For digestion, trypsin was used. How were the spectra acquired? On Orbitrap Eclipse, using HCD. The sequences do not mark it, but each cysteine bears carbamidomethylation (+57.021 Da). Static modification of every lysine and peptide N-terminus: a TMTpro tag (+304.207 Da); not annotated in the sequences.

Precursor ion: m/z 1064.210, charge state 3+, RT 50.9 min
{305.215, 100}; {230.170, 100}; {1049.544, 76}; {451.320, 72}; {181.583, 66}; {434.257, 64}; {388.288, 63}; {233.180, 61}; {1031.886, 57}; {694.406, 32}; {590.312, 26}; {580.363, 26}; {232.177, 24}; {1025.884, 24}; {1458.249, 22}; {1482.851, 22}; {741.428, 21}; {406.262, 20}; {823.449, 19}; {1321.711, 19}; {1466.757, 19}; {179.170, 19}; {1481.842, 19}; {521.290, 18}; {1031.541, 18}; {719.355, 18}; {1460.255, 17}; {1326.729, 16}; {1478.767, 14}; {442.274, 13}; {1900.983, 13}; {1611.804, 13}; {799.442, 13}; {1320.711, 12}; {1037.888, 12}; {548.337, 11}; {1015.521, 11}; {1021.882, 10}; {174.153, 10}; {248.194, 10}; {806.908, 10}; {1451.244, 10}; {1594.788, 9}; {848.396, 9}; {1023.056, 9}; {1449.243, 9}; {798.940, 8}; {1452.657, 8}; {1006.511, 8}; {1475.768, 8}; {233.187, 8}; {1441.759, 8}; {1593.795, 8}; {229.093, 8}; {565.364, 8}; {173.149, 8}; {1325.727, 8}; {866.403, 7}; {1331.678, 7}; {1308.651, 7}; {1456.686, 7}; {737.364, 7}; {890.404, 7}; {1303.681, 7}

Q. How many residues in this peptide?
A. It contains 16 residues.

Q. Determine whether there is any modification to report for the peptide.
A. Yes, phosphorylation on T6.

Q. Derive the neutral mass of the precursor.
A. The expression (m/z − 1.00728) × 3 evaluates to 3189.608 Da.

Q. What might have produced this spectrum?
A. ESSEET[+79.9663]KDDKPEENEK
Confidence: fairly high
Competing matches: none

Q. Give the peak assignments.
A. intact tag at 305.215; a1 at 406.262; b1 at 434.257; y1 at 451.320; b2 at 521.290; y2 at 580.363; b3-H2O at 590.312; y3 at 694.406; b4-H2O at 719.355; b4 at 737.364; y7++ at 741.428; y8++ at 798.940; y8++ iso1 at 799.442; y4 at 823.449; b5-H2O at 848.396; b5 at 866.403; y6 at 1049.544; y7 at 1481.842; y7 iso1 at 1482.851; b9-H3PO4 at 1611.804

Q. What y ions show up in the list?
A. y1, y2, y3, y4, y6, y7 and y8.